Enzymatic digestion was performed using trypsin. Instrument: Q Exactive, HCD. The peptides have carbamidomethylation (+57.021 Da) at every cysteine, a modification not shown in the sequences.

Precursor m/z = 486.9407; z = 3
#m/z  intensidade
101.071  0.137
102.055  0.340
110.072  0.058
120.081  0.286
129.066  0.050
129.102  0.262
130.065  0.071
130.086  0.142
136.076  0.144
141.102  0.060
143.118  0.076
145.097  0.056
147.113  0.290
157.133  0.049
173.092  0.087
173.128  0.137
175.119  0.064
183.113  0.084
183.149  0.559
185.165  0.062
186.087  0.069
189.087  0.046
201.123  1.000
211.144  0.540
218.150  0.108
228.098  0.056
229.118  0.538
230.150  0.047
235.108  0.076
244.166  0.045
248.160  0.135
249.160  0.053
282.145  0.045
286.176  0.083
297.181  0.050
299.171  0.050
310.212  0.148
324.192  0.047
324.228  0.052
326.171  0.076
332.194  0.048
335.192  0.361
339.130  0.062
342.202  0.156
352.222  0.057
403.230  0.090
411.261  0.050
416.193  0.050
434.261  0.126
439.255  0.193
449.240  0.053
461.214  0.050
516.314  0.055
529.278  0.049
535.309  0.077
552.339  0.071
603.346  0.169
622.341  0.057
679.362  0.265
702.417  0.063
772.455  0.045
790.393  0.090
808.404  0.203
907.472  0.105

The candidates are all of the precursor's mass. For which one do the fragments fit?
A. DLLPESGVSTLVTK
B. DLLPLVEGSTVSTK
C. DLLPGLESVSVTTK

Candidate B, DLLPLVEGSTVSTK.

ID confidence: near certain
Annotation: 102.055 immonium E, 129.102 y1-H2O, 130.086 y1-NH3, 147.113 y1, 183.149 int(LP-CO), 189.087 int(ST), 201.123 a2, 211.144 int(LP), 229.118 b2, 230.150 y2-H2O, 248.160 y2, 310.212 int(PLV), 324.192 b3-H2O, 324.228 int(LLP), 335.192 y3, 342.202 b3, 411.261 a4, 434.261 y4, 439.255 b4, 535.309 y5, 552.339 b5, 622.341 y6, 679.362 y7, 790.393 y8-H2O, 808.404 y8, 907.472 y9